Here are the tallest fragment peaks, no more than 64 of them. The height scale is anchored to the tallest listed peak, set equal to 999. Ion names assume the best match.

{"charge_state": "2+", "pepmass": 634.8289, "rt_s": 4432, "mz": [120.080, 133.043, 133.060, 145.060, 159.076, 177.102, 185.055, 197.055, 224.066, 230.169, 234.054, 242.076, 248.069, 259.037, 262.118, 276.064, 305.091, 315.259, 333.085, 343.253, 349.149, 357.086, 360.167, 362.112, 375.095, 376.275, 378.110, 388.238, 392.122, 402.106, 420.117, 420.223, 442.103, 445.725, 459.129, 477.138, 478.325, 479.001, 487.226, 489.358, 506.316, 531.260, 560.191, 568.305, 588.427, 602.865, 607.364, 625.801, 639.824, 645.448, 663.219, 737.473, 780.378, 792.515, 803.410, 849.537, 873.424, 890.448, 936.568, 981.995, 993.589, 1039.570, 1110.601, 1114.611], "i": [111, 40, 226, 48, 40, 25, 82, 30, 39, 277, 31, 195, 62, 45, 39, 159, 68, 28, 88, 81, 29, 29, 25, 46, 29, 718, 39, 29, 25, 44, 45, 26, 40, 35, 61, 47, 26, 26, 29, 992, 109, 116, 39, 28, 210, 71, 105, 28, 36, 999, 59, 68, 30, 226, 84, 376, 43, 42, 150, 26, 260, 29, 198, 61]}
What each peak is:
120.080,immonium F
133.043,immonium C(cam)
145.060,int. GS
230.169,whole tag
248.069,a2
262.118,int. GFG
276.064,b2
305.091,a3
333.085,b3
349.149,int. GSGF
362.112,int. C(cam)GSG
376.275,y1
392.122,a4
402.106,b4-H2O
420.117,b4
459.129,b5-H2O
477.138,b5
489.358,y2
568.305,y9-H2O^2
588.427,y3
645.448,y4
663.219,b7-H2O
792.515,y5
849.537,y6
936.568,y7
993.589,y8
Ranking:
#1 DC(cam)GSGFGVIK(tmt), confident
PTMs: carbamidomethylation on C2 and a TMT 6/10/11-plex tag on K10
Elemental formula: C52[13C]4H90N13[15N]O17S
Bond coverage: 8 of 9
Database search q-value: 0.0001
Protein: NPC intracellular cholesterol transporter 2 (NPC2, M3X1L5)
Residues: 26-35
Neutral mass: 1267.643 Da
Order taken from the database: D1-C2

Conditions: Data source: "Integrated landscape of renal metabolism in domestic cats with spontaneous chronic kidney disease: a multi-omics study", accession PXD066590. Organism of origin: Felis catus. The sample: material: kidney cortex. Digestion enzyme: trypsin. The measurements were made on Orbitrap Fusion Lumos.